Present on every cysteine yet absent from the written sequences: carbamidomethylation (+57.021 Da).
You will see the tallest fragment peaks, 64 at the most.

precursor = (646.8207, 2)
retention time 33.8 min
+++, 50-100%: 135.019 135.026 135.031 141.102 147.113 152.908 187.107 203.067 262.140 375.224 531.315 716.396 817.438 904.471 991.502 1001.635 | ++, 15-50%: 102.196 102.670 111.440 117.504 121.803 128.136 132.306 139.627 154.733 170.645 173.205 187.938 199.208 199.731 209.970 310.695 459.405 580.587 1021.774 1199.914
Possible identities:
* SDVSSTGQGVIDK: almost certain, 99%
Formula: C52H89N15O23; Theoretical neutral mass: 1291.6256 Da; Mass error: +1.0 ppm; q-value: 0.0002; Observed mass: 1291.627 Da; Order not shown by the fragments: S1-D2, G7-Q8, G9-V10
Marked peaks:
mz,ion
147.11,y1
262.14,y2
375.22,y3
531.32,y5
716.40,y7
817.44,y8
904.47,y9
991.50,y10
203.07,b2

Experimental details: The specimen is from Mus musculus. Sample conditions: fraction: SAX fraction pH 11. Protease for the digest: trypsin. Acquired with HCD fragmentation.